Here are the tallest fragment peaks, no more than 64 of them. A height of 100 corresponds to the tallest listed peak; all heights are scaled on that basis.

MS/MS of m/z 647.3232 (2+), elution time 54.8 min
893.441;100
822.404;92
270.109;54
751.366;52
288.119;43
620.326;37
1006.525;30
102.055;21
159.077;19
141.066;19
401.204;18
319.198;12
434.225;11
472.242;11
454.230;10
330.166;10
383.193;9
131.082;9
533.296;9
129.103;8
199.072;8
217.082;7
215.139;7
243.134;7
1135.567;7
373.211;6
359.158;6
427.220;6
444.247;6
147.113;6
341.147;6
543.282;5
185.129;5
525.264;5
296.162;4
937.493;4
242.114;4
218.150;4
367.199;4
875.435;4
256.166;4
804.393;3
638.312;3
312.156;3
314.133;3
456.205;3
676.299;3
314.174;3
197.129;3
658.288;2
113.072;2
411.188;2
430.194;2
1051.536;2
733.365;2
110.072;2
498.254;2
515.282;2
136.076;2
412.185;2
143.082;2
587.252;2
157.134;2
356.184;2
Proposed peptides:
- ASELAAMSVDTAK 0.99
Modifications: none
Calculated monoisotopic mass: 1292.6282 Da
Explained intensity: 91%
Cleavages seen: 11 of 12
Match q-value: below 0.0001
Neutral mass: 1292.632 Da
Residues whose order the peaks leave open: A1-S2
Peak identities: 893.441 (y(9)+) | 822.404 (y(8)+) | 270.109 (b(3)-H2O+) | 751.366 (y(7)+) | 288.119 (b(3)+) | 620.326 (y(6)+) | 1006.525 (y(10)+) | 102.055 (immonium E) | 159.077 (b(2)+) | 141.066 (b(2)-H2O+) | 401.204 (b(4)+) | 319.198 (y(3)+) | 434.225 (y(4)+) | 472.242 (b(5)+) | 454.230 (b(5)-H2O+) | 330.166 (SEL internal) | 383.193 (b(4)-H2O+) | 131.082 (a(2)+) | 533.296 (y(5)+) | 129.103 (y(1)-H2O+) | 199.072 (SE-H2O internal) | 217.082 (SE internal) | 215.139 (EL-CO internal) | 243.134 (EL internal) | 1135.567 (y(11)+) | 373.211 (a(4)+) | 444.247 (a(5)+) | 147.113 (y(1)+) | 543.282 (b(6)+) | 185.129 (LA internal) | 525.264 (b(6)-H2O+) | 296.162 (ELA-H2O internal) | 218.150 (y(2)+) | 875.435 (y(9)-H2O+) | 256.166 (LAA internal) | 804.393 (y(8)-H2O+) | 638.312 (parent-H2O++) | 312.156 (SEL-H2O internal) | 314.174 (ELA internal) | 515.282 (y(5)-H2O+) | 143.082 (AA internal) | 157.134 (LA-CO internal)

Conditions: Recorded for this sample: material: tempeh; extract: SDS lysate, S-Trap tryptic peptides. Digestion protease: trypsin. The peptide ions were fragmented by HCD; the mass spectrometer was Orbitrap Exploris 480.